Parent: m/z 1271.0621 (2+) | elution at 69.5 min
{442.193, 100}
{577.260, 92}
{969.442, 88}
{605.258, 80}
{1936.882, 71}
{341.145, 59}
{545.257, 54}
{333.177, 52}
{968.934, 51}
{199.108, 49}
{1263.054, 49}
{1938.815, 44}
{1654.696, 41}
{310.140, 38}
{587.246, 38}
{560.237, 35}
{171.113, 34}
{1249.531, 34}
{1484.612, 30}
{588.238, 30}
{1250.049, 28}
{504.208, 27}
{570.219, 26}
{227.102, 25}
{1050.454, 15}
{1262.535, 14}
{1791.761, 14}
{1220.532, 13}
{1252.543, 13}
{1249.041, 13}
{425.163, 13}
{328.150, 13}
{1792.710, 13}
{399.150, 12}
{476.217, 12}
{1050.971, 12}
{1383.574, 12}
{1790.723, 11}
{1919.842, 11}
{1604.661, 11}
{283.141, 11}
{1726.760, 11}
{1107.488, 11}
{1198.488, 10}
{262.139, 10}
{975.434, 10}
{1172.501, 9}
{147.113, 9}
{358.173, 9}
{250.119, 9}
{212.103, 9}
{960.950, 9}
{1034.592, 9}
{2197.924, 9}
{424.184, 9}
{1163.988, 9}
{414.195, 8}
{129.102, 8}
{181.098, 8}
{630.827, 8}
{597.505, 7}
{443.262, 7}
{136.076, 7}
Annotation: 147.11: y1 +K, 262.14: y2 +D, 333.18: y3 +A, 545.26: y5 +PD, 975.43: y8 +C(+57.02)RN, 1252.54: y10 +NY, 1383.57: y11 +M, 1484.61: y12 +T, 1936.88: y17, 968.93: y17(2+), 1050.45: y18(2+) +Y, 1107.49: y19(2+) +N, 1220.53: y21(2+) +PE, 199.11: b2 +TP, 328.15: b3 +E, 442.19: b4 +N, 605.26: b5 +Y, 129.10: y1-H2O, 1919.84: y17-NH3, 181.10: b2-H2O, 310.14: b3-H2O, 424.18: b4-H2O, 425.16: b4-NH3, 587.25: b5-H2O, 588.24: b5-NH3, 171.11: a2, 414.20: a4, 577.26: a5, 1262.54: p-NH3(2+), 212.10: int(PN), 227.10: int(PE), 283.14: int(PNA), 341.15: int(PEN), 399.15: int(PDAD), 504.21: int(PENY), 136.08: immonium Y, 969.44: y17(2+) M+1
Interpretation: TPENYPNAGLTMNYC(+57.02)RNPDADK, 0.99
Modified residues: carbamidomethylation on C15
Matched intensity: 72%
Backbone bonds with an ion: 13 of 21
Species: Homo sapiens
Precursor neutral mass: 2540.110 Da
Order not shown by the fragments: P6-L10, N13-Y14, C15-N17, P18-D19

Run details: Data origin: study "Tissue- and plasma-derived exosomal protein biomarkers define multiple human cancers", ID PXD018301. The study covers Homo sapiens and Mus musculus. Conditions of this sample: material: exosomes from cell culture supernatant; extract: sequential ultracentrifugation, tryptic digest. Protease: trypsin. Precursors were fragmented using HCD.